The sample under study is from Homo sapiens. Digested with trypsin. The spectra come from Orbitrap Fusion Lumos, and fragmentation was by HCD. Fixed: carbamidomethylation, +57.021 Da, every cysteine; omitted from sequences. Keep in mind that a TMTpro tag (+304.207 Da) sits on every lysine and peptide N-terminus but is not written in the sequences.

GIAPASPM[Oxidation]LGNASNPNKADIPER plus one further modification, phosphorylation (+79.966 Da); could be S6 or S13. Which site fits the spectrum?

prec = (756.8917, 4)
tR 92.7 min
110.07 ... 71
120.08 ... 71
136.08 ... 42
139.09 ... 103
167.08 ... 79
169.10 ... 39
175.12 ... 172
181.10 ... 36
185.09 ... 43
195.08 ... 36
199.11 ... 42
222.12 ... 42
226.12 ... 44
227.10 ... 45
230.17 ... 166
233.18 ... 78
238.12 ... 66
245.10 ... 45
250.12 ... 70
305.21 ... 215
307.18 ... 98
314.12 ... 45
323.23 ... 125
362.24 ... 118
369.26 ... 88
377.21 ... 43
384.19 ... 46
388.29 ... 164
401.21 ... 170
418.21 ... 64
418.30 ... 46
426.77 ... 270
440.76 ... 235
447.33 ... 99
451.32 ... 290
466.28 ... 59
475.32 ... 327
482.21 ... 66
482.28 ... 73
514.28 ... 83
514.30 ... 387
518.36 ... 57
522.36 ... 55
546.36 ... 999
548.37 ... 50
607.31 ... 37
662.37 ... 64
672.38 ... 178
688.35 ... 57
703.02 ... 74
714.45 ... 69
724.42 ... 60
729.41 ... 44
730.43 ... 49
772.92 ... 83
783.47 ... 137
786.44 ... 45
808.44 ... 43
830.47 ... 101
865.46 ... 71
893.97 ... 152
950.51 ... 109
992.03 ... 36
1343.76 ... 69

Fits S6, not S13: y11++ at 772.92, y14++ at 893.97 and y15++ at 950.51. The answer is S6, corresponding to GIAPAS[Phospho]PM[Oxidation]LGNASNPNKADIPER.

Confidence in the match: high
Fragment annotation: {"b3+": 546.36, "y4+": 514.30, "b2+": 475.32, "tag ion": 305.21, "y9++": 672.38, "y1+": 175.12, "y3+": 401.21, "y14++": 893.97, "b6-H3PO4+": 783.47, "b1+": 362.24, "y15++": 950.51, "int(PNKAD)": 830.47, "a2+": 447.33, "y11++": 772.92, "y13++": 865.46, "y9+": 1343.76, "b5+": 714.45, "a3+": 518.36, "y3-NH3+": 384.19, "int(PM[Oxidation])": 245.10, "int(PE)": 227.10, "y10++": 729.41, "y12++": 808.44, "int(PE-CO)": 199.11, "int(AP)": 169.10}